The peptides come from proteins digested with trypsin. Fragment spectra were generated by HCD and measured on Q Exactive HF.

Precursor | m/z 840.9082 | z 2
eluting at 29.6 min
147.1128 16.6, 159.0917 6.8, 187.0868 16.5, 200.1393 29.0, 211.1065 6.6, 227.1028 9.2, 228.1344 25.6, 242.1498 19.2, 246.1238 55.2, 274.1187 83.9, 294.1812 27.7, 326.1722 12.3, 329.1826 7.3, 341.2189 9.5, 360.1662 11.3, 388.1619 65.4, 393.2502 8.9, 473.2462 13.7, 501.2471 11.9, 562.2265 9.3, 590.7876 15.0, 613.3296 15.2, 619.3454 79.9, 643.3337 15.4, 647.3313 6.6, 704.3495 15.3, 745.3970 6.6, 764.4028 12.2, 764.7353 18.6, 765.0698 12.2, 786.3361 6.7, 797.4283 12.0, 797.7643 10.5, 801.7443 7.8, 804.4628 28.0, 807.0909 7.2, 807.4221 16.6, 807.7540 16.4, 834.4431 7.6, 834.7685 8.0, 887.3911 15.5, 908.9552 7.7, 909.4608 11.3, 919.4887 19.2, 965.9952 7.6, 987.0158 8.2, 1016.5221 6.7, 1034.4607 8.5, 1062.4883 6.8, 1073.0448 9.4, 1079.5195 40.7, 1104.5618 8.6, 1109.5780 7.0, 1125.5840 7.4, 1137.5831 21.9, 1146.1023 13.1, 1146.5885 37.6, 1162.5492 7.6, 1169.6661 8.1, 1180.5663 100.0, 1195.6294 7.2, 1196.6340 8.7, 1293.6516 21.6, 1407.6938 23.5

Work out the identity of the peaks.
147.1128 (y1 +K) | 294.1812 (y2 +F) | 393.2502 (y3 +V) | 619.3454 (y5 +PE) | 804.4628 (y7 +GK) | 919.4887 (y8 +D) | 1079.5195 (y9 +C[+57.0215]) | 1180.5663 (y10 +T) | 590.7876 (y10++) | 1293.6516 (y11 +I) | 647.3313 (y11++) | 1407.6938 (y12 +N) | 704.3495 (y12++) | 274.1187 (b2 +SW) | 388.1619 (b3 +N) | 501.2471 (b4 +I) | 1162.5492 (y10-H2O) | 246.1238 (a2) | 360.1662 (a3) | 200.1393 (internal NI-CO) | 227.1028 (internal PE) | 228.1344 (internal NI) | 326.1722 (internal PEV) | 329.1826 (internal NIT) | 159.0917 (Imm-W)

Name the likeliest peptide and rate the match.
1) SWNITC[+57.0215]DGKPEVFK	0.99